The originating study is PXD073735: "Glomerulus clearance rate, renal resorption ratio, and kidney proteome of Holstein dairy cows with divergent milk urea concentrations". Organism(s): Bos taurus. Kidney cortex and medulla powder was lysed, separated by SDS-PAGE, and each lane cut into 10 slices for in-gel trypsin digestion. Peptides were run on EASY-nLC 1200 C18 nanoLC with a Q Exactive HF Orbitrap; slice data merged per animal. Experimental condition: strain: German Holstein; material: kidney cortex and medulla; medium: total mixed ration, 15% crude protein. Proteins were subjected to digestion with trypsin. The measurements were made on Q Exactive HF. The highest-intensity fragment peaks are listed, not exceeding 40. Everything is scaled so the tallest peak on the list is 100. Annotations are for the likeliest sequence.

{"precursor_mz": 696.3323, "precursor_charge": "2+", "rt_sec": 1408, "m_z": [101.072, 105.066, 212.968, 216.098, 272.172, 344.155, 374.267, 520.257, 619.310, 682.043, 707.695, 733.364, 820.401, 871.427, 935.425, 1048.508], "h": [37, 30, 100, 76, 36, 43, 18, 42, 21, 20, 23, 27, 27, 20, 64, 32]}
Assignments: 272.172 [y2 +PR] | 520.257 [y4 +TM[Oxidation]] | 733.364 [y6 +NV] | 820.401 [y7 +S] | 935.425 [y8 +D] | 1048.508 [y9 +L] | 216.098 [b2 +SQ] | 344.155 [b3 +Q] | 871.427 [y8-64] | 101.072 [immonium Q]
Proposed peptide: SQQLDSNVTM[Oxidation]PR
Est. probability: 99%
Also possible: nothing close
Modifications: oxidation on M10
Monoisotopic mass: 1390.6511 Da
Mass error: -0.7 ppm
Intensity explained: 66%
Bond coverage: 7 of 11
Order not fixed by the main ion series: S1-Q2, N7-V8, T9-M10, P11-R12